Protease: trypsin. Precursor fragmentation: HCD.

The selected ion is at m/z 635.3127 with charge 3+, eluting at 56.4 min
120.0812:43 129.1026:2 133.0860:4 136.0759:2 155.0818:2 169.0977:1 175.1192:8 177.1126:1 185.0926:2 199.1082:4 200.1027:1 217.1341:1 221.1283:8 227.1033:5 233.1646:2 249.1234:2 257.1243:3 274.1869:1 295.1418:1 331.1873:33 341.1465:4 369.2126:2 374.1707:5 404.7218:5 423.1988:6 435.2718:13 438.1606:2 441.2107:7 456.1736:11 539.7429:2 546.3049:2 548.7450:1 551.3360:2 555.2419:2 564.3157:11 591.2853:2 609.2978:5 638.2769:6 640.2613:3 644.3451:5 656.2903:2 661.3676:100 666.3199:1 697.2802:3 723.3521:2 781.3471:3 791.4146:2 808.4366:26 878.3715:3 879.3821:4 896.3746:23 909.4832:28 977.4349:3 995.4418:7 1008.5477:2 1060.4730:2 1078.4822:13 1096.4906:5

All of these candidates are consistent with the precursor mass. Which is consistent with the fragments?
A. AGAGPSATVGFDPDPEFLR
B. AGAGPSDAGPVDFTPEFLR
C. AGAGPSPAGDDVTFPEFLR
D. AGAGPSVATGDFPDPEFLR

AGAGPSPAGDDVTFPEFLR, option C. The b and y ion matches total 8 for A, 11 for B, 18 for C and 8 for D.

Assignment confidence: almost certain, 99%
Peak labels:
175.1192 → y1
435.2718 → y3
564.3157 → y4
661.3676 → y5
331.1873 → y5(2+)
808.4366 → y6
404.7218 → y6(2+)
909.4832 → y7
1008.5477 → y8
200.1027 → b3
257.1243 → b4
441.2107 → b6
609.2978 → b8
666.3199 → b9
781.3471 → b10
896.3746 → b11
995.4418 → b12
1096.4906 → b13
546.3049 → y4-H2O
644.3451 → y5-NH3
791.4146 → y6-NH3
723.3521 → y13-H2O(2+)
423.1988 → b6-H2O
591.2853 → b8-H2O
878.3715 → b11-H2O
977.4349 → b12-H2O
1078.4822 → b13-H2O
155.0818 → GP internal
169.0977 → PA internal
185.0926 → PS internal
199.1082 → PE-CO internal
221.1283 → TF-CO internal
227.1033 → PE internal
249.1234 → TF internal
341.1465 → PAGD internal
374.1707 → FPE internal
456.1736 → PAGDD internal
555.2419 → PAGDDV internal
120.0812 → F immonium